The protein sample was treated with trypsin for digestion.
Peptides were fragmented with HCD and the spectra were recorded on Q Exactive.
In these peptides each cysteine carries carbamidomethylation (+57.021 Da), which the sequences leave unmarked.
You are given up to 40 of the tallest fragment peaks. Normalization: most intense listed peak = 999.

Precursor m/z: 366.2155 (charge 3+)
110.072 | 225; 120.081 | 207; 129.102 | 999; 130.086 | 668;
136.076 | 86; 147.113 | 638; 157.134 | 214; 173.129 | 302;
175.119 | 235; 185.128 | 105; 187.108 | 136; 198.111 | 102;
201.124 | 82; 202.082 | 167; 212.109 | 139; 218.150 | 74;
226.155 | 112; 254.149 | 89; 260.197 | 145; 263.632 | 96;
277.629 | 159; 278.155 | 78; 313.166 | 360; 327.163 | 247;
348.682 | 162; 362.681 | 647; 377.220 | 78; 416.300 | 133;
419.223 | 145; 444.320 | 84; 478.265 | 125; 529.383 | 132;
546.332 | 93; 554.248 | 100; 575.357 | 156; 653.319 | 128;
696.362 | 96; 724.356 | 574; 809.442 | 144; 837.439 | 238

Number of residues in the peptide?
It has 9 residues.

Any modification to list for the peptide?
No, nothing to report.

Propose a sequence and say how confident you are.
* HREMVALLK: almost certain

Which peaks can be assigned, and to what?
110.072  Imm-H
129.102  y1-H2O
130.086  y1-NH3
147.113  y1
157.134  AL-CO internal
185.128  AL internal
212.109  b3++
260.197  y2
277.629  b4++
327.163  b5++
362.681  b6++
419.223  b7++
444.320  y4
554.248  b4
653.319  b5
696.362  a6
724.356  b6
809.442  a7
837.439  b7

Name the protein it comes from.
DnaJ homolog subfamily C member 21 (Dnajc21, E9Q8D0), residues 338 to 346.

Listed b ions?
b3, b4, b5, b6 and b7.

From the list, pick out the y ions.
y1, y2 and y4.